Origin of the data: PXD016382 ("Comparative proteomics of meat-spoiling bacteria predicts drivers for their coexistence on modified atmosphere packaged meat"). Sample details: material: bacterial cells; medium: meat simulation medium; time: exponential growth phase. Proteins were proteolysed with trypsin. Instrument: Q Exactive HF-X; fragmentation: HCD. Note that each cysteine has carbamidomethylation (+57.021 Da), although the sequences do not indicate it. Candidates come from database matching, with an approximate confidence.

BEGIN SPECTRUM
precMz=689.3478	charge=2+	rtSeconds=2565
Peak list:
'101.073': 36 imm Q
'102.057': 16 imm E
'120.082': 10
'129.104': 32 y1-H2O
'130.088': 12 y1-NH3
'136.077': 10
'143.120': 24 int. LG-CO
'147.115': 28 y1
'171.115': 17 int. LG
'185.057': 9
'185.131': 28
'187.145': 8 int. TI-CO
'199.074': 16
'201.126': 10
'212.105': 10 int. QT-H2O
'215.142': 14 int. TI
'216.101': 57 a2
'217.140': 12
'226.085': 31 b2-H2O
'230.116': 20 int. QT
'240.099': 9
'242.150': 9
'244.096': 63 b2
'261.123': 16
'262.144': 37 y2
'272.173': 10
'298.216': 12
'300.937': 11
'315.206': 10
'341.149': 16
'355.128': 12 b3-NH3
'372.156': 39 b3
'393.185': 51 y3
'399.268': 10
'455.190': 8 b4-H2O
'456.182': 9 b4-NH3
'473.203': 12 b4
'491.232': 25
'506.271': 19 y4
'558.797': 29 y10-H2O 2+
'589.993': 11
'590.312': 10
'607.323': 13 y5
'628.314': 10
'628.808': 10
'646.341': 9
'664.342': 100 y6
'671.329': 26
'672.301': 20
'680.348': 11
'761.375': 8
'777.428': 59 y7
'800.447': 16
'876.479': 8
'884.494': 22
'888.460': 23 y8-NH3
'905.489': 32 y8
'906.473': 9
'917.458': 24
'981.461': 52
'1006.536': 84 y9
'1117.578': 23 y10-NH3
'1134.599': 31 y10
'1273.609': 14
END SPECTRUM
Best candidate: NEQTQLGTIMDK [near certain]
Intensity explained: 66%; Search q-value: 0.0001; From protein: MarR family transcriptional regulator (RAK27_07735, A0AAW9JPI0); Position in protein: 132-143; Organism: Carnobacterium maltaromaticum; Observed mass: 1376.681 Da